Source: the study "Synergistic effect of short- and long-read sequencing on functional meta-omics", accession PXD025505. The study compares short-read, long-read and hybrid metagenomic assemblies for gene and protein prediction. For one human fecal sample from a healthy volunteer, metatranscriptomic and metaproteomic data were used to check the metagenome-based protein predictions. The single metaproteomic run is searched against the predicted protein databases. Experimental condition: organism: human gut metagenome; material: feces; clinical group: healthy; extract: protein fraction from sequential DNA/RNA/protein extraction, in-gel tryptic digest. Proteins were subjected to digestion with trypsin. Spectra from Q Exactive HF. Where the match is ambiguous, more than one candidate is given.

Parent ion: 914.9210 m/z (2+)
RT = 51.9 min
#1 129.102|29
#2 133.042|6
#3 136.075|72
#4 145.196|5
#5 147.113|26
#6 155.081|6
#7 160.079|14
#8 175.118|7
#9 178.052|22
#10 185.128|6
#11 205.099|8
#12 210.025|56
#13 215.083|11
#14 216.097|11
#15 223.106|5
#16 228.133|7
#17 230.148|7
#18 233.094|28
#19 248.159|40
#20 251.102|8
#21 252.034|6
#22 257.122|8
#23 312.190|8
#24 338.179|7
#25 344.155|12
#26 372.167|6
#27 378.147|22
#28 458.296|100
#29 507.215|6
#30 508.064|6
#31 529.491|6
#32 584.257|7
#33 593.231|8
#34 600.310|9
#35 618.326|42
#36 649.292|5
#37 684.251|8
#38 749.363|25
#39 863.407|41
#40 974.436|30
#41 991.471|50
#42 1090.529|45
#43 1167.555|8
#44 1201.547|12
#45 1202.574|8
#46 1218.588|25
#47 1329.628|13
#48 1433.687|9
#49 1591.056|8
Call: MTYSQQVQNMC(+57.02)PITK
Assignment confidence: very strong
Mods: carbamidomethylation on C11
Formula: C76H125N21O25S3
Precursor mass error: -2.4 ppm
Explained intensity: 79%
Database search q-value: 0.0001
Precursor neutral mass: 1827.827 Da
Order not fixed by the main ion series: M1-T2, S4-Q5, P12-I13
Assignments:
147.113	y1
248.159	y2
458.296	y4
618.326	y5
749.363	y6
863.407	y7
991.471	y8
1090.529	y9
1218.588	y10
1433.687	y12
233.094	b2
129.102	y1-18
230.148	y2-18
600.310	y5-18
974.436	y8-17
1201.547	y10-17
1329.628	y11-17
215.083	b2-18
378.147	b3-18
593.231	b5-18
205.099	a2
216.097	internal-SQ
223.106	internal-YS-28
228.133	internal-QV
251.102	internal-YS
257.122	internal-QQ
312.190	internal-PIT
344.155	internal-SQQ
507.215	internal-YSQQ
133.042	imm. C(cam)
136.075	imm. Y